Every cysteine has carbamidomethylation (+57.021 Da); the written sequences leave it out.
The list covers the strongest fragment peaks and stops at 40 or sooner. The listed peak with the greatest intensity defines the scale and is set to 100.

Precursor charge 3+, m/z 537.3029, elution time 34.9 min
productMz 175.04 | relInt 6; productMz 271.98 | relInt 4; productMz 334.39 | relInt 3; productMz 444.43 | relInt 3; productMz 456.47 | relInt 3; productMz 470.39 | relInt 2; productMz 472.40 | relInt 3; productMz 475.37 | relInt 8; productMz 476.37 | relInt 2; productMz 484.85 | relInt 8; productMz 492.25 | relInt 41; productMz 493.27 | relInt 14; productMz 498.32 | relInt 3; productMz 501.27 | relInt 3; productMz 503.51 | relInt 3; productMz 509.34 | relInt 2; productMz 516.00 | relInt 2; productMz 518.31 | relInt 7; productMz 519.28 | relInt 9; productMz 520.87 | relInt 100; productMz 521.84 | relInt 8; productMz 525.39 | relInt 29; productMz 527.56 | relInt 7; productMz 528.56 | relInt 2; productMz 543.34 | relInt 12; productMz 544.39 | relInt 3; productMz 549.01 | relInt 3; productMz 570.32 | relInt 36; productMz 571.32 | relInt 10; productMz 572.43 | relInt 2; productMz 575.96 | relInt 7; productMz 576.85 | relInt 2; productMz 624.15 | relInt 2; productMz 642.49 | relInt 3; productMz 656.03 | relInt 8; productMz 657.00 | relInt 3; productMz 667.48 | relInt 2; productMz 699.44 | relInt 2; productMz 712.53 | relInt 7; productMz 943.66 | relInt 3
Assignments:
175.04	y1 +R
543.34	y5
642.49	y6 +V
699.44	y7 +G
943.66	y9 +PF
472.40	y9 2+
520.87	y10 2+ +P
570.32	b4
667.48	b5 +P
334.39	b5 2+
456.47	b7 2+ +PF
484.85	b8 2+ +G
525.39	b9-H2O 2+ or y5-H2O
544.39	y5 13C
571.32	b4 13C
Candidate: YRIHPPFGVPALSR
Est. probability: 90%
Elemental formula: C76H116N22O17
Calculated mass: 1608.8889 Da
Share of listed intensity explained: 59%
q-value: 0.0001
Protein: Methyltransferase (Tb11.02.5100, Q384U7)
Species: Trypanosoma brucei
Order not fixed by the main ion series: Y1-H4, P6-F7, P10-S13

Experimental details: Sample: Trypanosoma brucei brucei TREU927. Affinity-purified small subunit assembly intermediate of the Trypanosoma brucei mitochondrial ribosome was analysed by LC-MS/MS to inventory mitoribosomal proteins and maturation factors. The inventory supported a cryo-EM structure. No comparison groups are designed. Sample conditions: strain: TREU927; material: affinity-purified mitoribosomal small subunit assembly intermediate. Protease used: trypsin. Analysis was carried out on LTQ Orbitrap Elite. Low-resolution MS/MS; allow 0.5 m/z on fragment masses.